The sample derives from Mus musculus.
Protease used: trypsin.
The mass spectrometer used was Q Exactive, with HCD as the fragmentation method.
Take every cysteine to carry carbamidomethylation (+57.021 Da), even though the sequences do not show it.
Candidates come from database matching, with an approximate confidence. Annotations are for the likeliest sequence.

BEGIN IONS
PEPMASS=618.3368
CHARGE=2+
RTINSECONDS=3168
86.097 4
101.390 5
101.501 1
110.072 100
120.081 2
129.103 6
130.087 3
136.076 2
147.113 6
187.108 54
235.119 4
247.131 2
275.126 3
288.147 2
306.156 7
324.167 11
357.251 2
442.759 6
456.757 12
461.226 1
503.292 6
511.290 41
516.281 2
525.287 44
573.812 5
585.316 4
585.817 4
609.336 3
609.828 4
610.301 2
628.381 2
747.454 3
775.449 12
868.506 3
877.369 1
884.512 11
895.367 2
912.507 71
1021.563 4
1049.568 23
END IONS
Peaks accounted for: 86.097 -> imm L/I, 110.072 -> imm H, 120.081 -> imm F, 187.108 -> y2, 235.119 -> int. HP, 247.131 -> int. HH-CO, 275.126 -> int. HH, 306.156 -> y3-H2O, 324.167 -> y3, 456.757 -> b8++, 461.226 -> y4, 516.281 -> b9-H2O++, 525.287 -> b9++, 573.812 -> b10++, 609.336 -> precursor-H2O++, 609.828 -> precursor-NH3++, 628.381 -> b6, 747.454 -> a7, 775.449 -> b7, 884.512 -> a8, 912.507 -> b8, 1049.568 -> b9
Proposed peptides:
1. LRTGSLFHHPA, very strong
Modifications: none
Theoretical neutral mass: 1234.6571 Da
Mass error: +1.6 ppm
Intensity explained: 79%
Backbone bonds with an ion: 5 of 10
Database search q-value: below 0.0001